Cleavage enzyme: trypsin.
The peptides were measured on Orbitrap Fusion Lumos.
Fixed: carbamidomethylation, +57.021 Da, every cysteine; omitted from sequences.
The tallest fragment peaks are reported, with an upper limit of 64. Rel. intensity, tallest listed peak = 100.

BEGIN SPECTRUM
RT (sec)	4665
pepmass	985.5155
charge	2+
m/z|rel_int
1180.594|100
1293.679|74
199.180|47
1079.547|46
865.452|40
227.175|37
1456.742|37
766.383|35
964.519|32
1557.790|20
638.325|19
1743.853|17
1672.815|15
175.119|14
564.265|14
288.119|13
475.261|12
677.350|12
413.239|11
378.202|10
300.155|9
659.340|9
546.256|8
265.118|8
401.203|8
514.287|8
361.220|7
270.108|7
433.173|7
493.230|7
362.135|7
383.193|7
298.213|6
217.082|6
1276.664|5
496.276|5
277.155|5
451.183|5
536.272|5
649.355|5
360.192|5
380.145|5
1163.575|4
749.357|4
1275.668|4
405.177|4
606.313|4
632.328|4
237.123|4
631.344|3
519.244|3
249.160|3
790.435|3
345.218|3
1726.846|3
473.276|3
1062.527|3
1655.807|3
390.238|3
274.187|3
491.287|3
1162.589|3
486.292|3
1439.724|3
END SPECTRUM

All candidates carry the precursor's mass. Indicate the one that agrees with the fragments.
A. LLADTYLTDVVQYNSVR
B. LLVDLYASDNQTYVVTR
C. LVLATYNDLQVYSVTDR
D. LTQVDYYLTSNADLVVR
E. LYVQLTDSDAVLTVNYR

Which one? A, LLADTYLTDVVQYNSVR. Count of matched b and y ions: 21 for A, 3 for B, 1 for C, 2 for D and 2 for E.

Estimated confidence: 99%
Fragment ions: y10 at 1180.594, y11 at 1293.679, a2 at 199.180, y9 at 1079.547, y7 at 865.452, b2 at 227.175, y12 at 1456.742, y6 at 766.383, y8 at 964.519, y13 at 1557.790, y5 at 638.325, y15 at 1743.853, y14 at 1672.815, y1 at 175.119, int(ADT) at 288.119, y4 at 475.261, b6 at 677.350, b4 at 413.239, int(TYL) at 378.202, int(LAD) at 300.155, b6-H2O at 659.340, int(TY) at 265.118, int(LADT) at 401.203, b5 at 514.287, y3 at 361.220, int(ADT-H2O) at 270.108, int(DTYL) at 493.230, int(DTY-H2O) at 362.135, b3 at 298.213, int(DT) at 217.082, y11-H2O isotope at 1276.664, b5-H2O at 496.276, int(YL) at 277.155, int(ADTY) at 451.183, a6 at 649.355, int(TYL-H2O) at 360.192, int(DTY) at 380.145, y10-NH3 at 1163.575, y6-NH3 at 749.357, y11-H2O at 1275.668, int(TY-CO) at 237.123, int(YL-CO) at 249.160, b7 at 790.435, y9-NH3 at 1062.527, y2 at 274.187, y10-H2O at 1162.589, a5 at 486.292, y12-NH3 at 1439.724